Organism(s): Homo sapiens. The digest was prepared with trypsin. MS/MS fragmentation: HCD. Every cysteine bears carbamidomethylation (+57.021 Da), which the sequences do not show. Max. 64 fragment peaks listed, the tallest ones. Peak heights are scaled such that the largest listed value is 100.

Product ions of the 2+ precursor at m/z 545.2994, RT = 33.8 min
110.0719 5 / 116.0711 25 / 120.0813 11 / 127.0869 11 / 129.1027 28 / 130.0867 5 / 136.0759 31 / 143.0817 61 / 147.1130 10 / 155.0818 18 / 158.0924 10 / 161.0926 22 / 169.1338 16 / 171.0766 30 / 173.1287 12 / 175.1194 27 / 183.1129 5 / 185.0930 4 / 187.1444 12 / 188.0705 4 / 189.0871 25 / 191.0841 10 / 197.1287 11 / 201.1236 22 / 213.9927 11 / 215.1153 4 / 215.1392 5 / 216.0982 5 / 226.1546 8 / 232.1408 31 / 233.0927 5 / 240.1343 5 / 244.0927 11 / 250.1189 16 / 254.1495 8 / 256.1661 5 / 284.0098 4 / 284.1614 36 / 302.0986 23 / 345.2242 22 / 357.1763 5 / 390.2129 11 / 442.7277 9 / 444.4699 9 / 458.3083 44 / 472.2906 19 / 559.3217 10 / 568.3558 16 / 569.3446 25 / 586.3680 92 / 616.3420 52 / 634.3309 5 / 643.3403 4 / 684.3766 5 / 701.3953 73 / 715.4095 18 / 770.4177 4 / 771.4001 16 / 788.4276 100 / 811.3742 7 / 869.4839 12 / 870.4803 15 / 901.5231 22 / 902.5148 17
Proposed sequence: STLSN(+0.98)QLLGR [near certain]
Modifications: deamidation on N5
Elemental formula: C45H80N14O17
Monoisotopic mass: 1088.5826 Da
Precursor mass error: +1.5 ppm
Matched intensity: 54%
Organism: Homo sapiens
Neutral mass: 1088.584 Da
Stretches of unproven order: S1-T2
Assigned peaks:
y1-NH3	158.09
a2	161.09
b2-H2O	171.08
internal-LS-CO	173.13
y1	175.12
internal-LS-H2O	183.11
internal-TL-CO	187.14
b2	189.09
internal-TL-H2O	197.13
internal-LS	201.12
y2-NH3	215.12
internal-TL	215.14
internal-N(+0.98)Q-CO	216.10
y2	232.14
internal-N(+0.98)Q	244.09
b3-H2O	284.16
y3	345.22
internal-N(+0.98)QL	357.18
y4	458.31
y5-NH3	569.34
y5	586.37
y6	701.40
y7-H2O	770.42
y7-NH3	771.40
y7	788.43